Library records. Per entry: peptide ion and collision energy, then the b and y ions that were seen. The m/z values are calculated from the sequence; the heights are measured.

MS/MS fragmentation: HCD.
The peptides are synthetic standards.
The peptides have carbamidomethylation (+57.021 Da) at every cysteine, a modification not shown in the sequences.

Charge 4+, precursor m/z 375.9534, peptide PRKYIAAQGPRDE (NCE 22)
m/z 400.742 (I=100) "b7^2"
m/z 516.241 (I=74) "y4"
m/z 573.263 (I=59) "y5"
m/z 365.224 (I=39) "b6^2"
m/z 258.624 (I=33) "y4^2"
m/z 464.772 (I=22) "b8^2"
m/z 419.188 (I=19) "y3"
m/z 451.918 (I=17) "b12^3"
m/z 287.135 (I=13) "y5^2"
m/z 493.283 (I=10) "b9^2"
m/z 310.184 (I=9) "b8^3"
m/z 267.497 (I=8) "b7^3"
m/z 413.575 (I=6) "b11^3"
m/z 148.060 (I=5) "y1"
m/z 254.161 (I=5) "b2"
m/z 329.705 (I=5) "b5^2"
m/z 658.404 (I=5) "b5"
m/z 263.087 (I=4) "y2"
m/z 729.441 (I=3) "b6"
m/z 329.191 (I=2) "b9^3"
m/z 545.319 (I=2) "b4"
m/z 243.818 (I=1) "b6^3"

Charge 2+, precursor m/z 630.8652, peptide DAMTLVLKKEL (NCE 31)
m/z 729.487 (I=100) "y6"
m/z 537.833 (I=80) "y9^2"
m/z 630.419 (I=80) "y5"
m/z 943.619 (I=77) "y8"
m/z 419.159 (I=75) "b4"
m/z 517.334 (I=67) "y4"
m/z 187.071 (I=65) "b2"
m/z 318.112 (I=62) "b3"
m/z 389.239 (I=62) "y3"
m/z 842.571 (I=62) "y7"
m/z 472.313 (I=55) "y8^2"
m/z 565.318 (I=52) "b10^2"
m/z 532.244 (I=35) "b5"
m/z 573.352 (I=35) "y10^2"
m/z 1000.586 (I=18) "b9"
m/z 1074.659 (I=15) "y9"
m/z 421.789 (I=12) "y7^2"
m/z 261.145 (I=10) "y2"
m/z 132.102 (I=8) "y1"
m/z 744.396 (I=8) "b7"
m/z 1129.629 (I=5) "b10"

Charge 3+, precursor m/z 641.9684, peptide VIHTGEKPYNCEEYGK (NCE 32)
m/z 787.843 (I=100) "y13^2"
m/z 1159.472 (I=93) "y9"
m/z 856.373 (I=72) "y14^2"
m/z 350.219 (I=48) "b3"
m/z 204.134 (I=46) "y2"
m/z 367.198 (I=39) "y3"
m/z 737.319 (I=35) "y12^2"
m/z 899.356 (I=28) "y7"
m/z 580.240 (I=26) "y9^2"
m/z 496.240 (I=19) "y4"
m/z 147.113 (I=17) "y1"
m/z 1062.420 (I=17) "y8"
m/z 644.287 (I=15) "y10^2"
m/z 785.313 (I=15) "y6"
m/z 213.160 (I=11) "b2"
m/z 637.330 (I=11) "b6"
m/z 451.266 (I=7) "b4"
m/z 625.283 (I=7) "y5"
m/z 1473.631 (I=7) "y12"
m/z 708.809 (I=6) "y11^2"

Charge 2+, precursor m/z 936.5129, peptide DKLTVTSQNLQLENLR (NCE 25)
m/z 1315.696 (I=100) "y11"
m/z 357.213 (I=50) "b3"
m/z 557.329 (I=50) "b5"
m/z 878.999 (I=50) "y15^2"
m/z 1214.649 (I=50) "y10"
m/z 1515.812 (I=50) "y13"
m/z 402.246 (I=25) "y3"
m/z 458.261 (I=25) "b4"
m/z 531.289 (I=25) "y4"
m/z 644.373 (I=25) "y5"
m/z 772.431 (I=25) "y6"
m/z 999.558 (I=25) "y8"
m/z 1414.765 (I=25) "y12"

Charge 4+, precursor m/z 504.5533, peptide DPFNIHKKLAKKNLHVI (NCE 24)
m/z 601.709 (I=100) "y15^3"
m/z 552.686 (I=30) "y14^3"
m/z 628.704 (I=30) "b16^3"
m/z 595.681 (I=28) "b15^3"
m/z 213.087 (I=11) "b2"
m/z 634.060 (I=11) "y16^3"
m/z 132.102 (I=9) "y1"
m/z 231.170 (I=7) "y2"
m/z 514.672 (I=7) "y13^3"
m/z 431.291 (I=6) "y11^3"
m/z 476.977 (I=6) "y12^3"
m/z 360.155 (I=4) "b3"
m/z 362.229 (I=4) "y6^2"
m/z 518.337 (I=4) "y9^2"
m/z 582.385 (I=4) "y10^2"
m/z 646.432 (I=4) "y11^2"
m/z 474.286 (I=2) "b12^3"
m/z 595.356 (I=2) "y5"
m/z 714.962 (I=2) "y12^2"

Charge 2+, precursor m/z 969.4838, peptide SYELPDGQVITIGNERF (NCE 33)
m/z 1445.738 (I=100) "y13"
m/z 251.103 (I=83) "b2"
m/z 380.145 (I=76) "b3"
m/z 836.426 (I=49) "y7"
m/z 622.294 (I=44) "y5"
m/z 949.510 (I=40) "y8"
m/z 1233.659 (I=32) "y11"
m/z 1048.579 (I=25) "y9"
m/z 723.373 (I=14) "y13^2"
m/z 735.378 (I=14) "y6"
m/z 1348.686 (I=11) "y12"
m/z 322.187 (I=8) "y2"
m/z 779.915 (I=6) "y14^2"
m/z 493.229 (I=5) "b4"
m/z 1176.637 (I=5) "y10"
m/z 1558.822 (I=5) "y14"
m/z 451.230 (I=4) "y3"
m/z 565.273 (I=4) "y4"
m/z 890.389 (I=2) "b8"
m/z 989.457 (I=2) "b9"
m/z 1687.865 (I=2) "y15"
m/z 166.086 (I=1) "y1"

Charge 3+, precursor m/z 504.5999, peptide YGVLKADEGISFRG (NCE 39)
m/z 466.241 (I=100) "y4"
m/z 951.453 (I=63) "y9"
m/z 636.346 (I=40) "y6"
m/z 765.389 (I=35) "y7"
m/z 880.416 (I=30) "y8"
m/z 221.092 (I=28) "b2"
m/z 540.278 (I=23) "y10^2"
m/z 467.237 (I=19) "b9^2"
m/z 1079.548 (I=19) "y10"
m/z 379.209 (I=16) "y3"
m/z 320.160 (I=12) "b3"
m/z 579.325 (I=12) "y5"
m/z 232.140 (I=5) "y2"
m/z 596.820 (I=5) "y11^2"
m/z 674.865 (I=5) "y13^2"
m/z 1192.632 (I=5) "y11"

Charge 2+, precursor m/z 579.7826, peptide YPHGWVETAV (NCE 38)
m/z 118.086 (I=100) "y1"
m/z 189.123 (I=62) "y2"
m/z 740.352 (I=39) "b6"
m/z 641.283 (I=37) "b5"
m/z 869.394 (I=31) "b7"
m/z 398.182 (I=28) "b3"
m/z 455.204 (I=24) "b4"
m/z 261.123 (I=10) "b2"
m/z 970.442 (I=9) "b8"
m/z 321.145 (I=8) "b5^2"
m/z 498.251 (I=5) "y9^2"

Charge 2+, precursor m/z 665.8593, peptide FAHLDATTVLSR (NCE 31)
m/z 556.807 (I=100) "y10^2"
m/z 862.463 (I=59) "y8"
m/z 356.172 (I=56) "b3"
m/z 975.547 (I=44) "y9"
m/z 747.436 (I=19) "y7"
m/z 592.325 (I=14) "y11^2"
m/z 469.256 (I=11) "b4"
m/z 676.399 (I=10) "y6"
m/z 584.283 (I=6) "b5"
m/z 575.351 (I=5) "y5"
m/z 175.119 (I=4) "y1"
m/z 1112.606 (I=4) "y10"
m/z 375.235 (I=3) "y3"
m/z 655.320 (I=3) "b6"
m/z 219.113 (I=2) "b2"
m/z 262.151 (I=2) "y2"
m/z 474.303 (I=2) "y4"

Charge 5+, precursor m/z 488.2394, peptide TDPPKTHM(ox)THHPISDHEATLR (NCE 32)
m/z 569.796 (I=100) "y10^2"
m/z 460.288 (I=71) "y4"
m/z 589.330 (I=55) "y5"
m/z 217.082 (I=47) "b2"
m/z 464.728 (I=30) "y8^2"
m/z 389.251 (I=29) "y3"
m/z 363.698 (I=26) "y6^2"
m/z 521.270 (I=26) "y9^2"
m/z 928.448 (I=26) "y8"
m/z 175.119 (I=24) "y1"
m/z 380.200 (I=21) "y10^3"
m/z 708.685 (I=21) "y18^3"
m/z 726.389 (I=18) "y6"
m/z 1138.585 (I=18) "y10"
m/z 633.636 (I=17) "y16^3"
m/z 676.334 (I=17) "y17^3"
m/z 638.326 (I=14) "y11^2"
m/z 425.886 (I=11) "y11^3"
m/z 841.416 (I=10) "y7"
m/z 757.379 (I=5) "y13^2"
m/z 288.203 (I=4) "y2"
m/z 471.573 (I=4) "y12^3"
m/z 554.267 (I=4) "y14^3"

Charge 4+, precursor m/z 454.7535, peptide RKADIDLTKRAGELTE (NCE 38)
m/z 148.060 (I=100) "y1"
m/z 471.267 (I=56) "b4"
m/z 727.907 (I=48) "b13^2"
m/z 699.378 (I=44) "b6"
m/z 350.193 (I=27) "b6^2"
m/z 249.108 (I=24) "y2"
m/z 236.137 (I=21) "b4^2"
m/z 485.607 (I=18) "b13^3"
m/z 406.735 (I=7) "b7^2"
m/z 584.352 (I=7) "b5"
m/z 292.679 (I=6) "b5^2"
m/z 356.240 (I=6) "b3"
m/z 663.386 (I=6) "b12^2"
m/z 285.203 (I=4) "b2"
m/z 812.462 (I=4) "b7"
m/z 442.593 (I=3) "b12^3"
m/z 523.302 (I=3) "b14^3"
m/z 599.357 (I=3) "b10^2"
m/z 784.449 (I=3) "b14^2"
m/z 521.306 (I=2) "b9^2"
m/z 457.259 (I=1) "b8^2"
m/z 913.510 (I=1) "b8"